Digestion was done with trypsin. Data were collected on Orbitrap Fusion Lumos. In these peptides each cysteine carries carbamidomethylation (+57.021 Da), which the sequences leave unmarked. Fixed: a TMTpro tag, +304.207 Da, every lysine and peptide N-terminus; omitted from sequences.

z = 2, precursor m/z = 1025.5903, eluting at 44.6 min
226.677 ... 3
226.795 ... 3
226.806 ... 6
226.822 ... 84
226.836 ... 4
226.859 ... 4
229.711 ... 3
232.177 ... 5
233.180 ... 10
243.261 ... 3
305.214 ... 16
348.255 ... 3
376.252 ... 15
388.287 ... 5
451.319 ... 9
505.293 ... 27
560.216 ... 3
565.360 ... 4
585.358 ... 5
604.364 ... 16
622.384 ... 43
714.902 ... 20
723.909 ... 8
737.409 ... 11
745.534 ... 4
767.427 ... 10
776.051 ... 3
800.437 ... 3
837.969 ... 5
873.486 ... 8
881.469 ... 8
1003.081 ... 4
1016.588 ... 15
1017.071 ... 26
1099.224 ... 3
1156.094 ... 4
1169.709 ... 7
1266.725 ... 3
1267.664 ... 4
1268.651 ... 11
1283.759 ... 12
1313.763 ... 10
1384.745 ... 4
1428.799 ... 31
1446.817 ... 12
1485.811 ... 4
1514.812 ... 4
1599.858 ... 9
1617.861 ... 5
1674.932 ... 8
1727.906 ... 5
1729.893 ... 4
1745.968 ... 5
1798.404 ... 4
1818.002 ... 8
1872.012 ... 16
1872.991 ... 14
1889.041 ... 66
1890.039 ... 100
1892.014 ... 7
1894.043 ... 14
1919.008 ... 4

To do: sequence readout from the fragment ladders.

The neutral mass calculated from the precursor m/z 1025.5903 and charge 2+ is 2049.166 Da.

y series, read from the C-terminus, beginning at water plus a proton (19.018):
y1 451.319: +432.301 = K(+304.21)
y2 565.360: +114.041 = N
y3 622.384: +57.024 = G
y4 737.409: +115.025 = D
y5 1169.709: +432.300 = K(+304.21)
y6 1283.759: +114.050 = N
y7 1446.817: +163.058 = Y
y9 1674.932: +228.115 = a mass that would fit D + L/I, or E + V
MH+ - last y ion: 375.24 = A with the terminal +304.21

b fragments, read from the N-terminus, starting with one proton (1.007):
b1 376.252: +375.245 = A with the terminal +304.21
b2 505.293: +129.041 = E
b3 604.364: +99.071 = V
b4 767.427: +163.063 = Y
b5 881.469: +114.042 = N
b6 1313.763: +432.294 = K(+304.21)
b7 1428.799: +115.036 = D
b8 1485.811: +57.012 = G
b9 1599.858: +114.047 = N
Remainder from the last b ion to MH+ minus water: 432.30 = K(+304.21)

Answer: the peptide is AEVYNKDGNK, with calculated mass 2049.168 Da.

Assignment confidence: 99%
Peak annotations: [(305.214, "intact tag"), (348.255, "a1"), (376.252, "b1"), (451.319, "y1"), (505.293, "b2"), (565.360, "y2"), (585.358, "y5^2"), (604.364, "b3"), (622.384, "y3"), (714.902, "b7^2"), (723.909, "y7^2"), (737.409, "y4"), (767.427, "b4"), (800.437, "b9^2"), (837.969, "y9^2"), (881.469, "b5"), (1016.588, "precursor-H2O^2"), (1017.071, "precursor-NH3^2"), (1169.709, "y5"), (1266.725, "y6-NH3"), (1283.759, "y6"), (1313.763, "b6"), (1428.799, "b7"), (1446.817, "y7"), (1485.811, "b8"), (1599.858, "b9"), (1674.932, "y9")]